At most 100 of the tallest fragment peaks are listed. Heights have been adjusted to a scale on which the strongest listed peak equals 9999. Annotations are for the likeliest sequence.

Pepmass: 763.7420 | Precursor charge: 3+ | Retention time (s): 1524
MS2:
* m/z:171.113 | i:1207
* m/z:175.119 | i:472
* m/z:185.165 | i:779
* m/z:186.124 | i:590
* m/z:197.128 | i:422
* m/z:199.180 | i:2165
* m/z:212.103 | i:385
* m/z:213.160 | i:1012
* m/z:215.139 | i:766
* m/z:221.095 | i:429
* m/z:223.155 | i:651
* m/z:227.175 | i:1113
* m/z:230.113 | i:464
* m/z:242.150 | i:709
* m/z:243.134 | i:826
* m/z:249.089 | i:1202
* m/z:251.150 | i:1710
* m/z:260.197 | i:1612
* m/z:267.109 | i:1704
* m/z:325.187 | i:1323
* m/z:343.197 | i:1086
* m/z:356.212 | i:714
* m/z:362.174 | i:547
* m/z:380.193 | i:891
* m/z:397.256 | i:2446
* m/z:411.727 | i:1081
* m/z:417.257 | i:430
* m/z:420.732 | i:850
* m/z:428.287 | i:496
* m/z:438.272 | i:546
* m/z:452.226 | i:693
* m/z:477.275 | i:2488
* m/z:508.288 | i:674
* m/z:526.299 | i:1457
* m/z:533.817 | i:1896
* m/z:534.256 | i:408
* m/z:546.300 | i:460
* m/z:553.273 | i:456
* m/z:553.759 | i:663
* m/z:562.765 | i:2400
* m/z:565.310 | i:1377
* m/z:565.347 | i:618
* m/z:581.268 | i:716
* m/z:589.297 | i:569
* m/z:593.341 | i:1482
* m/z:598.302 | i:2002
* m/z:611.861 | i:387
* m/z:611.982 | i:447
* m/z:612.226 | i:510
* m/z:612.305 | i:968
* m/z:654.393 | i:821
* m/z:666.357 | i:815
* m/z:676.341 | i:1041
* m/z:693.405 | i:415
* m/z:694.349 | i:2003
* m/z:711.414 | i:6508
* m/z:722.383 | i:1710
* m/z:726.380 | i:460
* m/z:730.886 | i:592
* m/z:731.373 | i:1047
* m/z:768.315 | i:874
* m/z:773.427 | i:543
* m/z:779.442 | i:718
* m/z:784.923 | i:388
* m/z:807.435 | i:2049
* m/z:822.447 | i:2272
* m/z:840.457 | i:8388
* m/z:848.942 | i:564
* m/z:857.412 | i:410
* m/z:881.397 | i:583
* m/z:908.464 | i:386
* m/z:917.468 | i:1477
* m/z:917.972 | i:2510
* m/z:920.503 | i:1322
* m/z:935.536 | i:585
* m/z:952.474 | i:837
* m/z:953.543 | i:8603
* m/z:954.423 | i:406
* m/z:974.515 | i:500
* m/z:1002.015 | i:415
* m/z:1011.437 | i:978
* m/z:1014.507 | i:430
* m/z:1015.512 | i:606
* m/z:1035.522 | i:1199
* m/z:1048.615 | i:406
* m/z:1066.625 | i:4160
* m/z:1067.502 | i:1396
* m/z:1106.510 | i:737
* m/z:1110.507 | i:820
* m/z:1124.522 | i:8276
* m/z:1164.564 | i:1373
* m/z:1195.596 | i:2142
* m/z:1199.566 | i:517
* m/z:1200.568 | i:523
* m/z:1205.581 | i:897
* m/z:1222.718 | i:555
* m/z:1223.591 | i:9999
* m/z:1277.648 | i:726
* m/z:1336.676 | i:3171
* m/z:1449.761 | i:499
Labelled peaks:
260.197 → y2+ +LK
397.256 → y3+ +H
526.299 → y4+ +E
654.393 → y5+ +K
711.414 → y6+ +G
356.212 → y6++
840.457 → y7+ +E
420.732 → y7++
953.543 → y8+ +I
477.275 → y8++
1066.625 → y9+ +I
533.817 → y9++
1222.718 → y11+ +GV
611.861 → y11++
848.942 → y15++
917.468 → y16++ +H
171.113 → b2+ +LG
242.150 → b3+ +A
343.197 → b4+ +T
593.341 → b6+ +LH
722.383 → b7+ +E
952.474 → b9+ +TE
1067.502 → b10+ +D
534.256 → b10++
1124.522 → b11+ +G
562.765 → b11++
1223.591 → b12+ +V
612.305 → b12++
1336.676 → b13+ +I
1449.761 → b14+ +I
1015.512 → b19++
508.288 → y4-H2O+
693.405 → y6-H2O+
822.447 → y7-H2O+
411.727 → y7-H2O++
935.536 → y8-H2O+
1048.615 → y9-H2O+
908.464 → y16-H2O++
325.187 → b4-H2O+
438.272 → b5-H2O+
1106.510 → b11-H2O+
553.759 → b11-H2O++
1205.581 → b12-H2O+
565.347 → a6+
1195.596 → a12+
185.165 → int. VI-CO
186.124 → int. GK
197.128 → int. TL-H2O
199.180 → int. II-CO
212.103 → int. GAT-H2O
213.160 → int. VI
215.139 → int. TL
223.155 → int. LH-CO
227.175 → int. II
230.113 → int. GAT
243.134 → int. IE
251.150 → int. LH
267.109 → int. HE
380.193 → int. LHE
452.226 → int. GKEH
917.972 → y16++ isotope
Possible identities:
1) LGATLHETEDGVIIEGKEHLK - near certain
Calculated mass: 2288.2012 Da | Bonds covered: 17 of 20 | Species: Acetivibrio thermocellus | Precursor neutral mass: 2288.204 Da | Residues the ladder does not order: L1-G2, T8-E9, L20-K21

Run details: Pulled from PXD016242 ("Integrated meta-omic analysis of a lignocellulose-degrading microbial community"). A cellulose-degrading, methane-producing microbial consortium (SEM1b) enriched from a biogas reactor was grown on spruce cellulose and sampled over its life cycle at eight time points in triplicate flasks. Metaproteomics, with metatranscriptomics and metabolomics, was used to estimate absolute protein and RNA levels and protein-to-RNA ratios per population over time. Experimental condition: organism: SEM1b microbial consortium (Ruminiclostridium thermocellum, Coprothermobacter proteolyticus, Methanothermobacter thermautotrophicus and others); material: cells from culture; medium: spruce cellulose medium; time: 23 h. Protein digestion was performed with trypsin. Precursors were fragmented using HCD; instrument: Q Exactive.